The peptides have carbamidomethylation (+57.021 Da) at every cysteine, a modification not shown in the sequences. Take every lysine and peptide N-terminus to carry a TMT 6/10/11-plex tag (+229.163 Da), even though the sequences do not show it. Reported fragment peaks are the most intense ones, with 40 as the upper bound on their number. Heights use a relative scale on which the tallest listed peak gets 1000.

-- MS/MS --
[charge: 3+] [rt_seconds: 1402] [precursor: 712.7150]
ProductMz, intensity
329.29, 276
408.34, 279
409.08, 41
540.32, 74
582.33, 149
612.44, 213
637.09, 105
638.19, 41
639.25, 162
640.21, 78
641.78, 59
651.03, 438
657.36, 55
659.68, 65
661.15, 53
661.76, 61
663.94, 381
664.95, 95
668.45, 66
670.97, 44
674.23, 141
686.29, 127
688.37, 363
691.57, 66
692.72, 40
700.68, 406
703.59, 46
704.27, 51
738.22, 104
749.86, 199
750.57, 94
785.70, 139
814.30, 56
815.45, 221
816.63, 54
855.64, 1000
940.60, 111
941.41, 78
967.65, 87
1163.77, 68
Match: KLDYGQHVVAGT(+79.97)PGR
Posterior probability: 99%
Chemical formula: C86[13C]8H153N24[15N]2O28P
Precursor mass error: -2.9 ppm
Matched intensity: 60%
Bond coverage: 7 of 14
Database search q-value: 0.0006
Precursor neutral mass: 2135.123 Da
Peak identities: 329.29 = y3 | 661.76 = y12²⁺ | 815.45 = b3 | 408.34 = b3²⁺ | 1163.77 = b6 | 582.33 = b6²⁺ | 651.03 = b7²⁺ | 749.86 = b9²⁺ | 785.70 = b10²⁺ | 814.30 = b11²⁺ | 540.32 = y6-H3PO4 | 612.44 = y12-H3PO4²⁺ | 691.57 = b8-H2O²⁺ | 855.64 = b12-H3PO4²⁺ | 700.68 = b2 or b8²⁺ | 816.63 = b3 13C

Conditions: Sample organism: Homo sapiens. The proteins were cleaved with trypsin. Acquisition details: instrument Orbitrap Fusion Lumos, fragmentation CID. Fragment masses are of low resolution, good to about 0.5 m/z.